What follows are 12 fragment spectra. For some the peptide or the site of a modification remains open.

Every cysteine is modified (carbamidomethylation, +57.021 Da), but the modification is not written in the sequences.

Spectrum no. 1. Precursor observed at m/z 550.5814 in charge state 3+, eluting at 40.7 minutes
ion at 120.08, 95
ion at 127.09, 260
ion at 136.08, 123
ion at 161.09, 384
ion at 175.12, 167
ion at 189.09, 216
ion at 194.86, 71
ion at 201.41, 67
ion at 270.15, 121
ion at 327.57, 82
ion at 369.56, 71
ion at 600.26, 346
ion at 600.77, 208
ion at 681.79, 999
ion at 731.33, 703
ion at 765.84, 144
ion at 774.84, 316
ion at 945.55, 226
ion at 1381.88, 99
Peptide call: not identified

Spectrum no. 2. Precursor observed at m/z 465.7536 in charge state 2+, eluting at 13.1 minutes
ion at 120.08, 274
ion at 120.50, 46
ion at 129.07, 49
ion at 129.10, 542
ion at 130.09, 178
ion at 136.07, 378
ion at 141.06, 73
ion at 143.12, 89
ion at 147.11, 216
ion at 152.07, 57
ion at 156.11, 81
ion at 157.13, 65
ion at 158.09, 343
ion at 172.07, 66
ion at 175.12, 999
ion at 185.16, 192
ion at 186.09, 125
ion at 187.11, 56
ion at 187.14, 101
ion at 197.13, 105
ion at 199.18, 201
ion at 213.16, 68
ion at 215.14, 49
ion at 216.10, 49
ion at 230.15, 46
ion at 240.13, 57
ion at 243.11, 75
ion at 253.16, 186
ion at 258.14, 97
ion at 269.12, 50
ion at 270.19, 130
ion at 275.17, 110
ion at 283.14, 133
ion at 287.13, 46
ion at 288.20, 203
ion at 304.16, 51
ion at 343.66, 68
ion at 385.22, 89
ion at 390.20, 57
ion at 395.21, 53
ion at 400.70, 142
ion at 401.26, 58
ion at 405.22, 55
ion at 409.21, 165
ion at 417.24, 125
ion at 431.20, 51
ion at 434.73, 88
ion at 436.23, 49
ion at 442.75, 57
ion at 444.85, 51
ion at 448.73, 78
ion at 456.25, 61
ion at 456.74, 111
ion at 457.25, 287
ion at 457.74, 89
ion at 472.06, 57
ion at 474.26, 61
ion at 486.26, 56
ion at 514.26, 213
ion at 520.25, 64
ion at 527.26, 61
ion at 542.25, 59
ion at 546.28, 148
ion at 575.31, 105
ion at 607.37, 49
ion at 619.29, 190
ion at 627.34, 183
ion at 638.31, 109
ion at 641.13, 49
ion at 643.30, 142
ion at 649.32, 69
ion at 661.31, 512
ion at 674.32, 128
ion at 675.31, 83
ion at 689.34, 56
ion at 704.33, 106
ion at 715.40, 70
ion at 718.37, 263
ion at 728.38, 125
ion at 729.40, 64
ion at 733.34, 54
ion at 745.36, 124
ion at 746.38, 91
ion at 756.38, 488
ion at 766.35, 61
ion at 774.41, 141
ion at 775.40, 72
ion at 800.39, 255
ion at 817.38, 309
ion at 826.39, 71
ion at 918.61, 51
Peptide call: LRDELER (90%)
Calculated monoisotopic mass: 929.4930 Da; Precursor error: -0.4 ppm; Intensity explained: 36%; From protein: Dynamin (dyn-1, P39055); Residues: 455-461; Order not shown by the fragments: none
Assigned peaks: y1-NH3 158.09, y1 175.12, b2-NH3 253.16, b2 270.19, y2-NH3 287.13, y2 304.16, b3 385.22, y6-NH3^2 400.70, y6^2 409.21, y3 417.24, p-H2O^2 456.74, a4 486.26, b4 514.26, y4 546.28, b5 627.34, y5-H2O 643.30, y5 661.31, b6 756.38, y6-NH3 800.39

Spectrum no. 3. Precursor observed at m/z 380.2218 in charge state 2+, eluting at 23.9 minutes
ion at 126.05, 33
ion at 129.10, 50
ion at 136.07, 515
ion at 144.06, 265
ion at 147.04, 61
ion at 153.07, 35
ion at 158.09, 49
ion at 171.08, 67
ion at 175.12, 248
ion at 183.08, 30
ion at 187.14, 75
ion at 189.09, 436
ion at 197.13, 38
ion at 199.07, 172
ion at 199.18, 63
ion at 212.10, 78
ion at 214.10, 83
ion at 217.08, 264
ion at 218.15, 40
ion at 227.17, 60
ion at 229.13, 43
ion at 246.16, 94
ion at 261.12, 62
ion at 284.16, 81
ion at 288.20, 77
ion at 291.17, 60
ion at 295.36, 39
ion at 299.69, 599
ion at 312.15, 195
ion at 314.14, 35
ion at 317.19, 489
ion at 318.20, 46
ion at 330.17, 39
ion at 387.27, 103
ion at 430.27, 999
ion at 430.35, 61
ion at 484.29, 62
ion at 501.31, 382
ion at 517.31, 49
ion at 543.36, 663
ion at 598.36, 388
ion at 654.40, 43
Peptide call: DTIAAIR (25%) or DTLAALR (5%) or other (70%)
I/L variants: identical fragment masses.
Assigned peaks, taking the likeliest candidate: y1-NH3 158.09, y1 175.12, a2 189.09, b2-H2O 199.07, b2 217.08, y2 288.20, b3-H2O 312.15, b3 330.17, y4 430.27, y5 543.36

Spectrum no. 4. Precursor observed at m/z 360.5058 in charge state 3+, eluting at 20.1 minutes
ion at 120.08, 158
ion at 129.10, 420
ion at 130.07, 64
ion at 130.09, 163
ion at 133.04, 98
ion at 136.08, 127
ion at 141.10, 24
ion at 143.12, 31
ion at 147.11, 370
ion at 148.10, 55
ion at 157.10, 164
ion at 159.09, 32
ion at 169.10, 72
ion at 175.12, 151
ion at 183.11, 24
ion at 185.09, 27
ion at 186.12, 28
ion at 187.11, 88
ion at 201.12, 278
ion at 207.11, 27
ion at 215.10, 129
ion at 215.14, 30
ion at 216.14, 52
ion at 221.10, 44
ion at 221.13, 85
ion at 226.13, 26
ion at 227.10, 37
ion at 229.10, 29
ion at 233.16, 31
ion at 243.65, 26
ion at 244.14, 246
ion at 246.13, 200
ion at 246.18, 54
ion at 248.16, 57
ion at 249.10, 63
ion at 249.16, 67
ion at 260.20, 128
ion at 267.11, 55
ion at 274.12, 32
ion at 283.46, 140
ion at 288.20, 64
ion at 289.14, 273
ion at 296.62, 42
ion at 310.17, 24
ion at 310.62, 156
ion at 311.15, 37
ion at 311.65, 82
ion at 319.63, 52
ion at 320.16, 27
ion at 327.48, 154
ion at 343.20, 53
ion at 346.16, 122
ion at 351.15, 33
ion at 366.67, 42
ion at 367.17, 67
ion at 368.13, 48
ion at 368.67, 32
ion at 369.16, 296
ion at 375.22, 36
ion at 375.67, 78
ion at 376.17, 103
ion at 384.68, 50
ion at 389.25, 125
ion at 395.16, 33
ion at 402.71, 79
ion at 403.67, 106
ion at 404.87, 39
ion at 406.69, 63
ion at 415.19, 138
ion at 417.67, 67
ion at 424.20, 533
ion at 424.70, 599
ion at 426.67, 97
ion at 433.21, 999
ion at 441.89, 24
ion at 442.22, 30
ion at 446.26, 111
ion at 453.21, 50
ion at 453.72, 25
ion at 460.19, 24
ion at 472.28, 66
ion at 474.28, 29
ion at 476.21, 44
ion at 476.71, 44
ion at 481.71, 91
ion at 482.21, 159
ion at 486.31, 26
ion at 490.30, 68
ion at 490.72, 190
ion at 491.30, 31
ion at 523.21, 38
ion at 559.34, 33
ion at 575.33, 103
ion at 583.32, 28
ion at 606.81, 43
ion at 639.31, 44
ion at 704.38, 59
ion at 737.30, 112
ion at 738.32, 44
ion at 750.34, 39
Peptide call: unassigned

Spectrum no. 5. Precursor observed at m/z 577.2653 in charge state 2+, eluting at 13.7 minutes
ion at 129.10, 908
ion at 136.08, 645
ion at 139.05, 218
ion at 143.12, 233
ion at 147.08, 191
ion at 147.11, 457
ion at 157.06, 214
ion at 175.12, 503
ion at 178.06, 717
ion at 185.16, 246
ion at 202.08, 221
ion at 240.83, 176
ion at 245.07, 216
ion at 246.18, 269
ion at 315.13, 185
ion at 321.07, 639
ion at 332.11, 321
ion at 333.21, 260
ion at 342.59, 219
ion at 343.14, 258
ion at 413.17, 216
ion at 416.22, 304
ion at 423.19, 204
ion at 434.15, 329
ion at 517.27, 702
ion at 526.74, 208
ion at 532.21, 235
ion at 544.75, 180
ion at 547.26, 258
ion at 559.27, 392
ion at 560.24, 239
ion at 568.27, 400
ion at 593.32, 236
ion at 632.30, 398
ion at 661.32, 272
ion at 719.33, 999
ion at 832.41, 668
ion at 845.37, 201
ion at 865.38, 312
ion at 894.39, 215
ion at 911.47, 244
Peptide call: unassigned

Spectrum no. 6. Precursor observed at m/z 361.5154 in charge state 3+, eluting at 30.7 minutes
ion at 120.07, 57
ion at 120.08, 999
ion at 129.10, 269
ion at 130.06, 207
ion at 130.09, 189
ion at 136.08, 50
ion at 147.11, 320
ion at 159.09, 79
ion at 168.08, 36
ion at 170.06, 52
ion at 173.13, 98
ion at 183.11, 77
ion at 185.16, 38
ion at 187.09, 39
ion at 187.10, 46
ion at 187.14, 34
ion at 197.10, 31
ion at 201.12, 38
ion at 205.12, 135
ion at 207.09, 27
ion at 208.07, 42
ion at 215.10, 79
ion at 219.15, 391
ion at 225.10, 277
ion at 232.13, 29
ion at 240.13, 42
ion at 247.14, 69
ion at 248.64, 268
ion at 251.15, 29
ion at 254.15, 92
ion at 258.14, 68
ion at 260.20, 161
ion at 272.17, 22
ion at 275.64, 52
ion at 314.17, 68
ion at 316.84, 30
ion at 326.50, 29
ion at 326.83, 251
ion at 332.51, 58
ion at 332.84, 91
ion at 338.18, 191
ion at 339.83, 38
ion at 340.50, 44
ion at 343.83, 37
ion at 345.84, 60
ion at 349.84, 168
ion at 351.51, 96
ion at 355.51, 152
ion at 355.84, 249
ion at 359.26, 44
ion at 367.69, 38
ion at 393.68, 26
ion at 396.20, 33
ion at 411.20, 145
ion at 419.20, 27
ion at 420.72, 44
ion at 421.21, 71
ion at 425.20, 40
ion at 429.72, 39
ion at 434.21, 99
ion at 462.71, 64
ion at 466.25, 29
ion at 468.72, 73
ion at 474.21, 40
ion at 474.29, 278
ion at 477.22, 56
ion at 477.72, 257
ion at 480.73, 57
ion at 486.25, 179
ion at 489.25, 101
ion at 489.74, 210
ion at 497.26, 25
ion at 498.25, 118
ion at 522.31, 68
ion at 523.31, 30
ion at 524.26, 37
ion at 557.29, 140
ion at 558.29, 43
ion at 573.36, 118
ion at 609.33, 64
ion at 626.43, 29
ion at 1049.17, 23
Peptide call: not identified

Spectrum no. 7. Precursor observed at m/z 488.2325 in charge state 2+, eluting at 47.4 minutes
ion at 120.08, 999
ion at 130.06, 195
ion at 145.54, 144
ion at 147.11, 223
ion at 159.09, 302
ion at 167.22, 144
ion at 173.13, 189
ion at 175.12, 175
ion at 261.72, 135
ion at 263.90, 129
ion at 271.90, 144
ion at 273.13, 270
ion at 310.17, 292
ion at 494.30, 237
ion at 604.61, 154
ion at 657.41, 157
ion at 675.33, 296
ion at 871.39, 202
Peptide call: no reliable match

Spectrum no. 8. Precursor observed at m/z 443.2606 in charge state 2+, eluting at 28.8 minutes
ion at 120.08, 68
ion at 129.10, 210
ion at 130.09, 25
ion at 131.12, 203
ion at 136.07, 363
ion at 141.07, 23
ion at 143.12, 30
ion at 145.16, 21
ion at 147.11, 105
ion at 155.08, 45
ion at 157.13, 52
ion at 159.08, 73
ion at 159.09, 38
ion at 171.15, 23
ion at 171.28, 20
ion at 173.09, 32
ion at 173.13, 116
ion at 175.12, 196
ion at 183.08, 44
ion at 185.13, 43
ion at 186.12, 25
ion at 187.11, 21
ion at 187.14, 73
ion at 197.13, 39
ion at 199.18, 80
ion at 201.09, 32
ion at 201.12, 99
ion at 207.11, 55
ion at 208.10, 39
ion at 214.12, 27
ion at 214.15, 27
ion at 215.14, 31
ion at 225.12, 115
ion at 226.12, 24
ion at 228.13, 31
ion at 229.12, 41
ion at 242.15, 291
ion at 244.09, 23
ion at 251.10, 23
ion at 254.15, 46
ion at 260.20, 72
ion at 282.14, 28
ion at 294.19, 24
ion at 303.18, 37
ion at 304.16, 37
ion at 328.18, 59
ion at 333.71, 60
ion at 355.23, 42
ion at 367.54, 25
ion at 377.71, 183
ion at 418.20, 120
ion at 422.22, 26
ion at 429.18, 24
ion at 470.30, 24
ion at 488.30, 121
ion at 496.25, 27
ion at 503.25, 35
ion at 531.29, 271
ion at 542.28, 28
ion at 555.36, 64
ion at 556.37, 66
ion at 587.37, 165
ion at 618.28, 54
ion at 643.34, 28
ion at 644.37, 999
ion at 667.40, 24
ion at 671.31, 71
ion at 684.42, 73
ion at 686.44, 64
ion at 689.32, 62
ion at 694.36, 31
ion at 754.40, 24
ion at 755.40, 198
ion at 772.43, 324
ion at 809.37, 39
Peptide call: IQLLNER (95%)
Calculated monoisotopic mass: 884.5080 Da; Precursor error: -1.5 ppm; Intensity explained: 45%; From protein: Spectrin beta chain (unc-70, E0AHA7); Residues: 377-383; Order not shown by the fragments: none
Assigned peaks: y1 175.12, a2 214.15, b2-NH3 225.12, internal-LN 228.13, b2 242.15, internal-NE 244.09, y2 304.16, b3 355.23, y6-H2O^2 377.71, y3 418.20, y4 531.29, y5 644.37, y6-NH3 755.40, y6 772.43

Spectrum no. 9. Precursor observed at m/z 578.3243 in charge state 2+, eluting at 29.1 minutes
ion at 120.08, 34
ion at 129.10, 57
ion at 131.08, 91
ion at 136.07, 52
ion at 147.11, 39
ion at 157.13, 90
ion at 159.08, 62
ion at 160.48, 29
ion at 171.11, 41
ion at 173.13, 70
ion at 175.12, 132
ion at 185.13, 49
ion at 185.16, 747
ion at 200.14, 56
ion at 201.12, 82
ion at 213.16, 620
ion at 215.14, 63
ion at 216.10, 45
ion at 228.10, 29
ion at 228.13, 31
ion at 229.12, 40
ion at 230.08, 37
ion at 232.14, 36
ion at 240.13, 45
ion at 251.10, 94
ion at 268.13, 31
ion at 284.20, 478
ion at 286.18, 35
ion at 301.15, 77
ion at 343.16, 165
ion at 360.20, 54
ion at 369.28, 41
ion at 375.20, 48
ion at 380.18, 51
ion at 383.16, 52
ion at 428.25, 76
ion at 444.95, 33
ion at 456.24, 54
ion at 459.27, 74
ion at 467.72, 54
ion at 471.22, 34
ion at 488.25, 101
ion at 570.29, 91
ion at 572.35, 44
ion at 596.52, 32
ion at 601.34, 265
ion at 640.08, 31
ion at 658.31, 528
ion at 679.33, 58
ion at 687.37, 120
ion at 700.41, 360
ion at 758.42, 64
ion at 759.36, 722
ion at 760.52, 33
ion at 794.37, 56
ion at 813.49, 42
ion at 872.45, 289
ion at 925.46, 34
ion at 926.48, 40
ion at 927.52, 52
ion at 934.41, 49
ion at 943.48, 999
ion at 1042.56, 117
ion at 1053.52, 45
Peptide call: LDNIVIQQGR (90%)
Calculated monoisotopic mass: 1154.6408 Da; Precursor error: -5.8 ppm; Intensity explained: 19%; From protein: Chromatin-remodeling complex ATPase chain isw-1 (isw-1, P41877); Residues: 579-588; Order not shown by the fragments: none
Assigned peaks: y1 175.12, a2 201.12, b2 229.12, y2 232.14, b3 343.16, y3 360.20, a4 428.25, b4 456.24, y4 488.25, y5 601.34, y6 700.41, y7 813.49, y8 927.52, y9 1042.56
Another precursor seems to contribute: IVALTGPEAER, charge 2, m/z 578.32; its peaks: b2 213.16, b3 284.20, y3 375.20, y6 658.31, y7 759.36, y8 872.45, y9 943.48

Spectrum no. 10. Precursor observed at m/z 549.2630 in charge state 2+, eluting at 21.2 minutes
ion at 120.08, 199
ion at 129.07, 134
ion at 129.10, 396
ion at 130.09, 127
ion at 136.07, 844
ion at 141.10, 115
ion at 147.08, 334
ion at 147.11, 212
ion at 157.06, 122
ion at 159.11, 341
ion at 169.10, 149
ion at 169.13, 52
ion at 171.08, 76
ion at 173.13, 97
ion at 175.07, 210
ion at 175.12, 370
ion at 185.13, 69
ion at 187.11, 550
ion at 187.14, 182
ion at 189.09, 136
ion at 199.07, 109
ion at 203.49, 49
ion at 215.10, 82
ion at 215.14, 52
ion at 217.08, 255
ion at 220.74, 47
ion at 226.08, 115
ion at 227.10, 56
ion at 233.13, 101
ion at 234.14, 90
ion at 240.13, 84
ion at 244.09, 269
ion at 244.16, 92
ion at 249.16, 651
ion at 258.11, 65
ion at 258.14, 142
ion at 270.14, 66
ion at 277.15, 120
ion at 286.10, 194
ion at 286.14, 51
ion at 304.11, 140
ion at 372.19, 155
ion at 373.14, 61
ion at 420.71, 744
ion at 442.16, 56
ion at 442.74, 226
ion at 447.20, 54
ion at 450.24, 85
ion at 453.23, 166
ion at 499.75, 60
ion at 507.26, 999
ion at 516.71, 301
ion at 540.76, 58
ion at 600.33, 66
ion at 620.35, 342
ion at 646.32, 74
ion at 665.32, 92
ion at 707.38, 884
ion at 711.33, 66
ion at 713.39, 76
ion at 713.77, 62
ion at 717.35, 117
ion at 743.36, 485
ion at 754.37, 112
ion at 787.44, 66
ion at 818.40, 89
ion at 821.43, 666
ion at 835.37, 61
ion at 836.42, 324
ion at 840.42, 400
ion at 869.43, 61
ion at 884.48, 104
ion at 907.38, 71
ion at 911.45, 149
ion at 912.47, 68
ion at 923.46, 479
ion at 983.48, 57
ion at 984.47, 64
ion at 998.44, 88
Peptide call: SSSESIGFQR (99%)
Calculated monoisotopic mass: 1096.5149 Da; Precursor error: -3.1 ppm; Intensity explained: 35%; From protein: Hunchback-like protein (hbl-1, Q9XYD3); Residues: 260-269; Order not shown by the fragments: F8-Q9
Assigned peaks: Imm-F 120.08, a2 147.08, b2-H2O 157.06, b2 175.07, y1 175.12, internal-SIG-H2O 240.13, b3-H2O 244.09, internal-SIG 258.14, internal-SSE-H2O 286.10, internal-SSE 304.11, b4-H2O 373.14, y3 450.24, y8-H2O^2 453.23, y4 507.26, y5 620.35, y6 707.38, y7 836.42, y8 923.46

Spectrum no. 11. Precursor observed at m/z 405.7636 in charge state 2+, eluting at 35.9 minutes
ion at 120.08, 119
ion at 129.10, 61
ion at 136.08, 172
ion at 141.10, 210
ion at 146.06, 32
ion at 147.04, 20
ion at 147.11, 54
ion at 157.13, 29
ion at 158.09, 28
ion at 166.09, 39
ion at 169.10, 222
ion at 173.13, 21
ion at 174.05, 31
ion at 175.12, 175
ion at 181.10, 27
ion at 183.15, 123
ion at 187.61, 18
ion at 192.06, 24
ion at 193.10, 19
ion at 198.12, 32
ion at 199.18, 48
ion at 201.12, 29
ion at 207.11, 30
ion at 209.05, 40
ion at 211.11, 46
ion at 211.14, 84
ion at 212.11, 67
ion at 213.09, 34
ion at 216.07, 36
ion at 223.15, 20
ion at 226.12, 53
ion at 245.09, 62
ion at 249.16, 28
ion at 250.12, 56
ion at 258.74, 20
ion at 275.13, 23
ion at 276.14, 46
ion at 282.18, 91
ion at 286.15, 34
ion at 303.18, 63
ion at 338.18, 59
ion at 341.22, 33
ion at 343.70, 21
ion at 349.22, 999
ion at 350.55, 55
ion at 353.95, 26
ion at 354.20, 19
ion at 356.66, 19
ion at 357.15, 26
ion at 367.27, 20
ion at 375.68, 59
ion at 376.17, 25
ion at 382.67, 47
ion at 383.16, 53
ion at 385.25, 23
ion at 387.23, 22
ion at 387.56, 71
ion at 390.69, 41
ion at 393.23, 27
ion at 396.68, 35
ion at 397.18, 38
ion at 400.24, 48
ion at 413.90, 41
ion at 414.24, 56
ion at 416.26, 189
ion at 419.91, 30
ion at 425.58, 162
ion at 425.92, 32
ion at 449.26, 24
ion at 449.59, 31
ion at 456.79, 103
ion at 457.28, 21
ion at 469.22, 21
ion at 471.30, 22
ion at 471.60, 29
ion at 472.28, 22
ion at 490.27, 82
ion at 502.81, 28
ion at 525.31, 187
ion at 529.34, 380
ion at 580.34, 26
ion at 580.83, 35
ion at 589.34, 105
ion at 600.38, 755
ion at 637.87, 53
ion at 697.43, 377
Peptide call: LPALLQR (95%)
Calculated monoisotopic mass: 809.5123 Da; Precursor error: +0.4 ppm; Intensity explained: 54%; From protein: Dual specificity protein phosphatase lip-1 (lip-1, V6CIV8); Residues: 53-59; Order not shown by the fragments: none
Assigned peaks: internal-PA-CO 141.10, y1-NH3 158.09, internal-PA 169.10, y1 175.12, a2 183.15, b2 211.14, b3 282.18, y2-NH3 286.15, y2 303.18, y6^2 349.22, y3 416.26, y4 529.34, y5 600.38, y6 697.43

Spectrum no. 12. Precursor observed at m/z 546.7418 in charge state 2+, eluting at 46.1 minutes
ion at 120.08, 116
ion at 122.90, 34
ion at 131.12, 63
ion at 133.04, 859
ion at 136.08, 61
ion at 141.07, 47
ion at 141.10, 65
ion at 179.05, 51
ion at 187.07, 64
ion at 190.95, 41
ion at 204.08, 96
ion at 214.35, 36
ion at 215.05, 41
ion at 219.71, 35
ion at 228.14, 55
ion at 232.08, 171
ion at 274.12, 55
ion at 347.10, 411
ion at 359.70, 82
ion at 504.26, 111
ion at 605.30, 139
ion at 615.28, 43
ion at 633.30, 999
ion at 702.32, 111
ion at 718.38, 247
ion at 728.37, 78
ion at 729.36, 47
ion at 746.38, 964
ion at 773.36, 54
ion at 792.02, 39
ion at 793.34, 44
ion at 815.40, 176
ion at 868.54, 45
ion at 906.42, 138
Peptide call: no confident match

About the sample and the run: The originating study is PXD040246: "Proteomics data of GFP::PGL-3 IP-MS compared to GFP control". The sample was taken from Caenorhabditis elegans. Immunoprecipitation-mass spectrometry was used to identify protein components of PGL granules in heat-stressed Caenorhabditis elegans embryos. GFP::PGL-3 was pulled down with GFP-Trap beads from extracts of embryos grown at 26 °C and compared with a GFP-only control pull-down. Sample conditions: material: embryos; treatment: heat stress (26 °C); extract: GFP-Trap immunoprecipitation. The protein sample was treated with trypsin for digestion. The instrument in this experiment was Orbitrap Exploris 480; ions were fragmented by HCD.